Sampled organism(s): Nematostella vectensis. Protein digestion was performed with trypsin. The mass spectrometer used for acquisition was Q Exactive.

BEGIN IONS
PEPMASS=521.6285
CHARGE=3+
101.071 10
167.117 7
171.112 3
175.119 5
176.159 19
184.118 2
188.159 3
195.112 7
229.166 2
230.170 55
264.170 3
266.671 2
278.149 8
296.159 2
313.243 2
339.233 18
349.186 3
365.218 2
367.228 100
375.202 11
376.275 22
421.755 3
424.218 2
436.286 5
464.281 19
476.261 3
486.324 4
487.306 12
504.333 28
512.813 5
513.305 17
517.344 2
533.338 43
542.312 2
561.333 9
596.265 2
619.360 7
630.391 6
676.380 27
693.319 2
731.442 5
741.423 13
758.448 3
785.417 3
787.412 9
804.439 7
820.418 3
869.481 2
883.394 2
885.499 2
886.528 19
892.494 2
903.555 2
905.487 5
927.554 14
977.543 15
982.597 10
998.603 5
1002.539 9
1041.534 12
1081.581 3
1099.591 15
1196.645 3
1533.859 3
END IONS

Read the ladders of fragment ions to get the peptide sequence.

The precursor sits at m/z 521.6285 with charge 3+, so the neutral mass is 1561.864 Da.

y ions: C-terminus first, starting mass water plus a proton (19.018):
y1 376.275: +357.257 = K(+229.16)
y2 504.333: +128.058 = Q
y3 619.360: +115.027 = D
y4 676.380: +57.020 = G
y5 804.439: +128.059 = Q
y6 905.487: +101.048 = T
y7 1002.539: +97.052 = P
y8 1099.591: +97.052 = P
y9 1196.645: +97.054 = P
Subtract the last y ion from the whole peptide (MH+): 366.23 = H with the terminal +229.16

b series, N-terminal residue first, counted from a proton (1.007):
b1 367.228: +366.221 = H with the terminal +229.16
b2 464.281: +97.053 = P
b3 561.333: +97.052 = P

Result: [+229.1629]-HPPPTQGDQK[+229.1629], 1561.862 Da (calculated).

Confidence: high, 99%
Fragment ions: y1 = 376.275; y2 = 504.333; y3 = 619.360; y4 = 676.380; y5 = 804.439; y6 = 905.487; y7 = 1002.539; y8 = 1099.591; y9 = 1196.645; b1 = 367.228; b1^2 = 184.118; b2 = 464.281; b3 = 561.333; y2-H2O = 486.324; y2-NH3 = 487.306; y5-NH3 = 787.412; y8-H2O = 1081.581; b5-H2O = 741.423; b6-H2O = 869.481; b8-H2O = 1041.534; a1 = 339.233; a2 = 436.286; a3 = 533.338; int(PP-CO) = 167.117; int(PP) = 195.112; int(PPT-H2O) = 278.149; int(PPT) = 296.159; int(PPTQ) = 424.218; int(PPTQGD) = 596.265; imm(Q) = 101.071; intact tag = 230.170